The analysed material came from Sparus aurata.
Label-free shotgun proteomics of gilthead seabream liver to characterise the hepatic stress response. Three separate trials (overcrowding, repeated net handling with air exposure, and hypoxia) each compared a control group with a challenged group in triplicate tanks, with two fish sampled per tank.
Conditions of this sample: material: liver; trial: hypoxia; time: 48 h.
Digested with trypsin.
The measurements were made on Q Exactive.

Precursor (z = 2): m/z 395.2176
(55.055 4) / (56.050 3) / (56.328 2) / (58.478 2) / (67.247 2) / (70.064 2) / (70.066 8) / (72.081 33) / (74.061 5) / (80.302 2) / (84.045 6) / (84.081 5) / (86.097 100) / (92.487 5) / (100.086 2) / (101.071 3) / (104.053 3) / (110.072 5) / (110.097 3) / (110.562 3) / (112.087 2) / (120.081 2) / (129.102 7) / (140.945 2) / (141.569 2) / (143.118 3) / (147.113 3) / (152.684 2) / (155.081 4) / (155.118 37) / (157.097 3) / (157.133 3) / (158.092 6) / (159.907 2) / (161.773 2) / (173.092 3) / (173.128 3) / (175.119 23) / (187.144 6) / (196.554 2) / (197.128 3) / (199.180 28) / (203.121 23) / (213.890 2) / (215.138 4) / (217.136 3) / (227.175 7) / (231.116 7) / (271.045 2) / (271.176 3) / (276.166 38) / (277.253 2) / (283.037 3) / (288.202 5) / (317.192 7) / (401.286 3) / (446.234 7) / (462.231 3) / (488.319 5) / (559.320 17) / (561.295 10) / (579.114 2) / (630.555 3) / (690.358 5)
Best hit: VMLEAAR
P(correct): 0.98
Other possibilities: none in contention
Elemental formula: C33H60N10O10S; Mass error: -1.0 ppm; Share of listed intensity explained: 47%; Bond coverage: 5 of 6; Stretches of unproven order: none
Assigned peaks: 72.081 [Imm-V]; 84.045 [Imm-E-H2O]; 86.097 [Imm-L/I]; 104.053 [Imm-M]; 112.087 [Imm-R-NH3]; 158.092 [y(1)-NH3]; 175.119 [y(1)]; 203.121 [a(2)]; 231.116 [b(2)]; 317.192 [y(3)]; 446.234 [y(4)]; 559.320 [y(5)]; 690.358 [y(6)]